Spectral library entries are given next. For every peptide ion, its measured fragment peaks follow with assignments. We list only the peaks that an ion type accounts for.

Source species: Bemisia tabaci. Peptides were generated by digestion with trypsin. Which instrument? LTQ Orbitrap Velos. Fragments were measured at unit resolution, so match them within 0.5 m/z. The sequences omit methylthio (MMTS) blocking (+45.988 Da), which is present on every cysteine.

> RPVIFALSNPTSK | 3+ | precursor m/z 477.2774
[
307.43;9 b5^2
343.11;49 b6^2
373.94;18 y7^2
399.54;87 b7^2
409.48;9 y8^2
432.39;32 y4
433.96;12 b8-H2O^2
443.02;49 b8^2
490.87;20 b9-H2O^2
499.89;27 b9^2
546.23;34 y5
613.39;28 b5
614.58;3 b5 isotope
633.30;100 y6
634.32;6 y6 isotope
642.36;84 b12^2
684.40;63 b6
685.43;5 b6 isotope
728.40;12 y7-H2O
746.39;21 y7
797.52;5 b7
799.41;9 y8-H2O
800.47;4 y8-H2O isotope
817.41;8 y8
]
Assignment confidence: 0.99